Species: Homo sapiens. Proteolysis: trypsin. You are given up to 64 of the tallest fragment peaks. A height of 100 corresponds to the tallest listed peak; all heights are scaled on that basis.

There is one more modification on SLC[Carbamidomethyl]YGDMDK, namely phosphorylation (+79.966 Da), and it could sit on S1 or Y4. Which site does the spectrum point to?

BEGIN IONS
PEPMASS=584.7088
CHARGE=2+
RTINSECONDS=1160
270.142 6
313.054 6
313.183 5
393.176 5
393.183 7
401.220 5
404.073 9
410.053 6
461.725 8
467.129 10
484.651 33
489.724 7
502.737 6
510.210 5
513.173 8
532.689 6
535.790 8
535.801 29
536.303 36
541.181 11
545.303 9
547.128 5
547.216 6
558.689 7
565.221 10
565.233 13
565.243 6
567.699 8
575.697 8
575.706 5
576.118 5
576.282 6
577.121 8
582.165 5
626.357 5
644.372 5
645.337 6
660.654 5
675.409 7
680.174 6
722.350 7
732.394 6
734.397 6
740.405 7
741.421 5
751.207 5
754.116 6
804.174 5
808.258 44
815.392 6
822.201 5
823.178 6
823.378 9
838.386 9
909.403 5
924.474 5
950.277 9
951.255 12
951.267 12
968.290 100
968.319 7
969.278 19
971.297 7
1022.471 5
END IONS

Y4 bears the modification, and the peptide is SLC[Carbamidomethyl]Y[Phospho]GDMDK. Take y7²⁺ at 484.651, y6 at 808.258 and y7 at 968.290: this evidence fits Y4 and not S1.

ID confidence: almost certain, 99%
Assignments: 393.183: y3, 565.233: y5, 808.258: y6, 968.290: y7, 484.651: y7²⁺, 541.181: y8²⁺, 547.216: y5-H2O, 950.277: y7-H2O, 951.267: y7-NH3, 575.697: prec-H2O²⁺, 547.128: internal-Y[Phospho]GDM, 576.118: internal-C[Carbamidomethyl]Y[Phospho]GD